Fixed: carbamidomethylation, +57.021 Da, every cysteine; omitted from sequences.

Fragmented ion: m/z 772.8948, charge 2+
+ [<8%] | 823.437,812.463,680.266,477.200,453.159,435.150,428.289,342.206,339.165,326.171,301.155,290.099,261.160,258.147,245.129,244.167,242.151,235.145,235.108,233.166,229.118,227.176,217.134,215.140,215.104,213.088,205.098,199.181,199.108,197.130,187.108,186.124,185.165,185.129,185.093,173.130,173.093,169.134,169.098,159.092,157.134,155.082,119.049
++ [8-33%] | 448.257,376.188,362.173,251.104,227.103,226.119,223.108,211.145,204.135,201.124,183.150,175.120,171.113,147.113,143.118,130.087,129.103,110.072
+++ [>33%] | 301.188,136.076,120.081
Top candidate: GIYSSDVFDIFPGK (probable, 90%)
Molecular formula: C73H105N15O22
Theoretical neutral mass: 1543.7559 Da
Error: +12.4 ppm
Intensity explained: 67%
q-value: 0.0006
Observed mass: 1543.775 Da
Order taken from the database: G1-I2, Y3-V7, F8-I10
Fragment annotation:
* 136.076 = immonium Y
* 301.188 = y_3
* 120.081 = immonium F
* 143.118 = a_2
* 129.103 = y_1-H2O
* 204.135 = y_2
* 448.257 = y_4
* 147.113 = y_1
* 171.113 = b_2
* 130.087 = y_1-NH3
* 251.104 = internal YS
* 223.108 = internal YS-CO
* 201.124 = internal DI-CO
* 362.173 = internal DVF
* 376.188 = internal FDI
* 233.166 = internal IF-CO
* 290.099 = internal SSD
* 155.082 = internal PG
* 823.437 = y_7
* 217.134 = internal FP-CO
* 261.160 = internal IF
* 215.104 = internal DV
* 229.118 = internal DI
* 187.108 = y_2-NH3
* 186.124 = y_2-H2O
* 245.129 = internal FP
* 477.200 = internal DVFD

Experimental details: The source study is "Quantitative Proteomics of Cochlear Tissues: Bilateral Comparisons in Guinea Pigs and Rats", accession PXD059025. The study covers Rattus norvegicus and Cavia porcellus. Sample details: run type: fraction series; material: cochlea (whole tissue); health: healthy; extract: SDS-PAGE in-gel trypsin digest; fraction: gel slice 2. Proteins were subjected to digestion with trypsin. The instrument was Q Exactive, and the fragmentation method was HCD.